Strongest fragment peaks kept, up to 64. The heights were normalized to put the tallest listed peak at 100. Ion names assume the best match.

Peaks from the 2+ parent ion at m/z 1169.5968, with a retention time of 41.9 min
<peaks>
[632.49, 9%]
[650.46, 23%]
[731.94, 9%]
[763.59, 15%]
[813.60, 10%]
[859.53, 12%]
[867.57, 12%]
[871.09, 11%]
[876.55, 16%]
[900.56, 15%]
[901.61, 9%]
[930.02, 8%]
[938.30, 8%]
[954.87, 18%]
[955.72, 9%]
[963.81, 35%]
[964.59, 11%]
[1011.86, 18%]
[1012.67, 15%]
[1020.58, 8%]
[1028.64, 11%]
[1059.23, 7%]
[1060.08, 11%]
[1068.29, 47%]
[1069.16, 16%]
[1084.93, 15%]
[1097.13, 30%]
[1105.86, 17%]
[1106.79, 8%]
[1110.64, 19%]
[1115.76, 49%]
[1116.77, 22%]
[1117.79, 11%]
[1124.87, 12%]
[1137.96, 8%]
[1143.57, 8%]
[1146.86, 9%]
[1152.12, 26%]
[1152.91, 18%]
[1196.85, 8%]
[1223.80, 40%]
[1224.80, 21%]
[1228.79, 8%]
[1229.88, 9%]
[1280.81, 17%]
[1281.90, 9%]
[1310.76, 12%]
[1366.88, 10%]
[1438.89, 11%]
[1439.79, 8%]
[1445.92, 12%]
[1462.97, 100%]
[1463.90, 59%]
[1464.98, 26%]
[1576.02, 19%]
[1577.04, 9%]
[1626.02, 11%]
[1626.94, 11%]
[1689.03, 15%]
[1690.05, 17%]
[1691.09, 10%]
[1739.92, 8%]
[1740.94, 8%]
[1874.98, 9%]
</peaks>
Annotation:
650.46 y6
763.59 y7
900.56 y8
1028.64 y9
1115.76 y10
1228.79 y11
1462.97 y13
731.94 y13^2+
1626.02 y14
813.60 y14^2+
1739.92 y15
963.81 y17^2+
1084.93 y19^2+
876.55 b8
1110.64 b10
1223.80 b11
1310.76 b12
1438.89 b13
1576.02 b14
1689.03 b15
1874.98 b17
938.30 b17^2+
1068.29 b19^2+
632.49 y6-H2O
1445.92 y13-NH3
859.53 b8-NH3
1059.23 b19-H2O^2+
901.61 y8 iso1
1116.77 y10 iso1
1224.80 b11 iso1
1439.79 b13 iso1
1463.90 y13 iso1
1577.04 b14 iso1
1626.94 y14 iso1
1690.05 b15 iso1
1740.94 y15 iso1
Top hit: GLIEGENYPHLSQHIGEFLGK (99%)
Error: +1.6 ppm
Cleavages seen: 13 of 20
Protein match: Methylthioribose kinase (mtnK, O31663)
Residues: 126-146
Species: Bacillus subtilis
Measured neutral mass: 2337.179 Da
Order not shown by the fragments: G1-L2, I3-E4, G5-E6, P9-H10, G16-E17, F18-L19, G20-K21

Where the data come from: Derived from Bacillus subtilis subsp. subtilis str. 168. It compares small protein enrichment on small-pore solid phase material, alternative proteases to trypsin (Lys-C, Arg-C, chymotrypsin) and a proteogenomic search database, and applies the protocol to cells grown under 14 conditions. Proteins were digested with trypsin. Peptides were fragmented with CID. Low-resolution MS/MS; allow 0.5 m/z on fragment masses.